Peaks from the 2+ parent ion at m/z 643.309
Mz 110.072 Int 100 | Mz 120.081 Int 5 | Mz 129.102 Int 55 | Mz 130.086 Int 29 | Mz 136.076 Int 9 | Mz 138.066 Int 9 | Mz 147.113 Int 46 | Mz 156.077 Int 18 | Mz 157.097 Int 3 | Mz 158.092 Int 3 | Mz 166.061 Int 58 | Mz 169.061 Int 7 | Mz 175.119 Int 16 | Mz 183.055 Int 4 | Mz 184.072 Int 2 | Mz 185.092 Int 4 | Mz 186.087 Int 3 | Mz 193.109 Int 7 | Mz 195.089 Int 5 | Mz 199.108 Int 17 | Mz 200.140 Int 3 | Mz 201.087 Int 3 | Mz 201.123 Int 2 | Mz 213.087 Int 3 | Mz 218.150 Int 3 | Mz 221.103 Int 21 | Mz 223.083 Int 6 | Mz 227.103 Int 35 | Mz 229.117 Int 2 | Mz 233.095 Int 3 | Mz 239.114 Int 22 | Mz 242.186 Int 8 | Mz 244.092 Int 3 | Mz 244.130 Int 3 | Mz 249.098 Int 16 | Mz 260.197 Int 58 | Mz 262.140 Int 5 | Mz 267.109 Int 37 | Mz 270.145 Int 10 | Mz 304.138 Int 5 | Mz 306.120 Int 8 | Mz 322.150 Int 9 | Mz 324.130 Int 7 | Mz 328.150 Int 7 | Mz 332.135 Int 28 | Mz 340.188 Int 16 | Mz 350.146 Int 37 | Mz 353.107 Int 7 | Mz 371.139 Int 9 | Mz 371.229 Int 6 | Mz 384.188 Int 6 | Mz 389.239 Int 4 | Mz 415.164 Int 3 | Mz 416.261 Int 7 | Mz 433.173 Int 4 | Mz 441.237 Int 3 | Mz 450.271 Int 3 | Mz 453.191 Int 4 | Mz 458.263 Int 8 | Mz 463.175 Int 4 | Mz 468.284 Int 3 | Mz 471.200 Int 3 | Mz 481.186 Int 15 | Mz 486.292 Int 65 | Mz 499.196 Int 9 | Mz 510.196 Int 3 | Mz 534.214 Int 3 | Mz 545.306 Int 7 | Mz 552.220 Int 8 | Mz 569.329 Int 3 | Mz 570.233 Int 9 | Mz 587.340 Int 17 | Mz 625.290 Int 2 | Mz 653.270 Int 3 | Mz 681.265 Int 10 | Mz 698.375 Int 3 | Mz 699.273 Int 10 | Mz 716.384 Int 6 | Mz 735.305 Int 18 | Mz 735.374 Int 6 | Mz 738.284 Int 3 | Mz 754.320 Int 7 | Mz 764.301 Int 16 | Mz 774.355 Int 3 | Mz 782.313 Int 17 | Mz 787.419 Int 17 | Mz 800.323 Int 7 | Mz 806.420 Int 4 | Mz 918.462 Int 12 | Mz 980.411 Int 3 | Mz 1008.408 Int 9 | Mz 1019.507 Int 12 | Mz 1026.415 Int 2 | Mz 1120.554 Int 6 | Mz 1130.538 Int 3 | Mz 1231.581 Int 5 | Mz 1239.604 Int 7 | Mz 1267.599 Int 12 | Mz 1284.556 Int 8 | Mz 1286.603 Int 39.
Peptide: (fo)-HTTMAETPELK 0.90
Modified residues: formylation on the N-terminus
Theoretical neutral mass: 1284.6020 Da
Share of listed intensity explained: 67%
Bonds covered: 10 of 10
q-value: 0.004
Measured neutral mass: 1284.603 Da
Order taken from the database: none
Fragment assignments: 110.07: immonium H, 129.10: y1-H2O, 130.09: y1-NH3, 138.07: a1, 147.11: y1, 166.06: b1, 199.11: int(TP), 201.09: int(AE), 227.10: int(PE), 233.10: int(TM), 239.11: a2, 242.19: y2-H2O, 249.10: b2-H2O, 260.20: y2, 267.11: b2, 328.15: int(ETP), 340.19: int(PEL), 350.15: b6^2+, 371.23: y3-H2O, 389.24: y3, 433.17: int(TMAE), 441.24: int(TPEL), 468.28: y4-H2O, 471.20: a4, 481.19: b4-H2O, 486.29: y4, 499.20: b4, 552.22: b5-H2O, 569.33: y5-H2O, 570.23: b5, 587.34: y5, 681.27: b6-H2O, 698.38: y6-H2O, 699.27: b6, 716.38: y6, 782.31: b7-H2O, 787.42: y7, 800.32: b7, 918.46: y8, 1008.41: b9-H2O, 1019.51: y9, 1026.42: b9, 1120.55: y10

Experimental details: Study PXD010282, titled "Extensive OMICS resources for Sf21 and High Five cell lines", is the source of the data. Species in the dataset: Spodoptera frugiperda and Trichoplusia ni. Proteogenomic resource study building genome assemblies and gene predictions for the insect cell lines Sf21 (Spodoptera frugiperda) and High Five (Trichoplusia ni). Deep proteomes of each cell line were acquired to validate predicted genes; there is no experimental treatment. Digested with trypsin. Charge deconvolution was applied to those fragments whose charge was readable.